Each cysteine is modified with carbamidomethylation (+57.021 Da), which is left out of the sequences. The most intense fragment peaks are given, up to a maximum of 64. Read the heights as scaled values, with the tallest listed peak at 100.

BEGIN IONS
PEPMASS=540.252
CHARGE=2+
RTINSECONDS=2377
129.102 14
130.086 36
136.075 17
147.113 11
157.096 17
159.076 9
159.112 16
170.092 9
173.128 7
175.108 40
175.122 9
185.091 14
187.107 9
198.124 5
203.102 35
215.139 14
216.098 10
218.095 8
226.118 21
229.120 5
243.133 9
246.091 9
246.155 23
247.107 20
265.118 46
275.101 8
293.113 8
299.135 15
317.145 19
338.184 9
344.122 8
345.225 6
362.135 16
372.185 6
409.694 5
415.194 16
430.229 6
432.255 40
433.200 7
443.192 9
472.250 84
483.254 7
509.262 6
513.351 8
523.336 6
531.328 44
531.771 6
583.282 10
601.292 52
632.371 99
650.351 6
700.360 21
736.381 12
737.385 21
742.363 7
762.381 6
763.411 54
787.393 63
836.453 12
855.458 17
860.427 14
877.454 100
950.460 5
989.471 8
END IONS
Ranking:
  EYSVEPEAR, 99%
PTMs: none | Theoretical neutral mass: 1078.4931 Da | Intensity explained: 28% | Backbone bonds with an ion: 6 of 8 | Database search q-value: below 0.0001 | Precursor neutral mass: 1078.489 Da
Peak assignments: y2 (246.155), y4 (472.250), y5 (601.292), y6 (700.360), y7 (787.393), y8 (950.460), b2 (293.113), y5-H2O (583.282), b2-H2O (275.101), b3-H2O (362.135), a2 (265.118), imm(Y) (136.075)
Looks chimeric with: TTNMTVSAVR, 2+, precursor 540.28. Ions: b2 (203.102), b3 (317.145), y3 (345.225), y4 (432.255), y6 (632.371), y7 (763.411), y8 (877.454)

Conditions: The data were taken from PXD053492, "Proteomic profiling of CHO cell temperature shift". organism=Cricetulus griseus. Sample details: strain: CHO-K1 (monoclonal antibody producing); material: cells; medium: SFM-II; treatment: 37 °C (no shift). Proteolysis: trypsin. Fragment spectra were generated by HCD and measured on Orbitrap Eclipse.